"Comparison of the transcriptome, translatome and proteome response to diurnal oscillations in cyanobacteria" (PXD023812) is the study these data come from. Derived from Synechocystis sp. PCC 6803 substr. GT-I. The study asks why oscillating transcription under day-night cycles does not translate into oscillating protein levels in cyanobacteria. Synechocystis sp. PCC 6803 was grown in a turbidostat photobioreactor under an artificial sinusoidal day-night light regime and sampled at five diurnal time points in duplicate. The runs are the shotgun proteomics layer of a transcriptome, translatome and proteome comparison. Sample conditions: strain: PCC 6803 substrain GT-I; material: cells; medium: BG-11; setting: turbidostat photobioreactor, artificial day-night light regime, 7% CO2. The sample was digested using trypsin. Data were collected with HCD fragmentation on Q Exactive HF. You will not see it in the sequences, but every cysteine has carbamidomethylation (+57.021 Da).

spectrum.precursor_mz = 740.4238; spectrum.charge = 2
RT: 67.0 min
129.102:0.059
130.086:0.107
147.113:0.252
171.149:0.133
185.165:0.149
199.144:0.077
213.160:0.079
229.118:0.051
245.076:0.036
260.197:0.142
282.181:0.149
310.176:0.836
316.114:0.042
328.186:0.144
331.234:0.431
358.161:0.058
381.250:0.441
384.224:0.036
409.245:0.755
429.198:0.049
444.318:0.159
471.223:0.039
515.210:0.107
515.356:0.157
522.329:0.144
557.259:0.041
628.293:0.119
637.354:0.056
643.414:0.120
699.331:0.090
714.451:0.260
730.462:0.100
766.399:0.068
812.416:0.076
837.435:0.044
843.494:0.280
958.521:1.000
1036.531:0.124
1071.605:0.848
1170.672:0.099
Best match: (pyro)-QVVVLDEAQAIALK
Confidence in the match: 0.99
Other candidates: none close
Modifications: cyclisation to pyroglutamate on the N-terminus | Error: -0.9 ppm | Matched intensity: 93% | Bond coverage: 11 of 13 | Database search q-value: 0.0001 | Protein: DNA topoisomerase 1 (topA, P73810) | Precursor neutral mass: 1478.833 Da | Stretches of unproven order: Q1-V3
Peaks accounted for:
  147.11 y1
  260.20 y2
  331.23 y3
  444.32 y4
  515.36 y5
  643.41 y6
  714.45 y7
  843.49 y8
  958.52 y9
  1071.61 y10
  1170.67 y11
  310.18 b3
  409.25 b4
  522.33 b5
  637.35 b6
  766.40 b7
  837.44 b8
  1036.53 b10
  129.10 y1-H2O
  130.09 y1-NH3
  282.18 a3
  381.25 a4
  171.15 int. VV-CO
  185.17 int. VL-CO
  199.14 int. VV
  213.16 int. VL
  229.12 int. LD
  245.08 int. DE
  316.11 int. DEA
  328.19 int. VLD
  358.16 int. LDE
  384.22 int. AQAI
  429.20 int. LDEA